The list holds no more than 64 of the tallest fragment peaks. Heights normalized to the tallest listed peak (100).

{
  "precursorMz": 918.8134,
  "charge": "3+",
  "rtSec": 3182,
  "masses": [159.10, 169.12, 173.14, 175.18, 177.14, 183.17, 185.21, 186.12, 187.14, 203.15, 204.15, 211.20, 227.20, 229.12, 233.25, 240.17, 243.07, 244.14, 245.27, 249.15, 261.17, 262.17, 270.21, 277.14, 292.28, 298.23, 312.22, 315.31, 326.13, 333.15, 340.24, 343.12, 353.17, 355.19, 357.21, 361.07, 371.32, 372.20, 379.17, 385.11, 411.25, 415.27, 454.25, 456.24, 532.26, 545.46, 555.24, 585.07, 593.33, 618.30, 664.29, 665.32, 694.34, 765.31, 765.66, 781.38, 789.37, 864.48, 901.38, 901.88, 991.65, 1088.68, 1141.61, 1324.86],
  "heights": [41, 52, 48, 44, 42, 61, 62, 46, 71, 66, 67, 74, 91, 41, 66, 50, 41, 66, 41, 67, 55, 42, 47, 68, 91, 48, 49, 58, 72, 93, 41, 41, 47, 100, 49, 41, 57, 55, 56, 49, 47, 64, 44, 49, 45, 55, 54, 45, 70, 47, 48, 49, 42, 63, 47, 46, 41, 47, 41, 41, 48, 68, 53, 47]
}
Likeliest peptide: YKPEKPEISSENVLEFVTAFIEGK [90%]
Modifications: none | Precursor mass error: +0.7 ppm | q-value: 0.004 | Source protein: Protein disulfide-isomerase (LOC551435, A0A7M7SQD3) | Protein positions: 325-348 | Species: Apis mellifera
Peak assignments:
204.15 → y2
333.15 → y3
593.33 → y5
664.29 → y6
765.31 → y7
864.48 → y8
1141.61 → b10-H2O

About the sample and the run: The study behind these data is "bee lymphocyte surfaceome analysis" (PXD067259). The sample originates from Apis mellifera. Digestion was done with trypsin. Recorded with HCD fragmentation (instrument: Orbitrap Exploris 240). Fragment masses are of low resolution, good to about 0.5 m/z.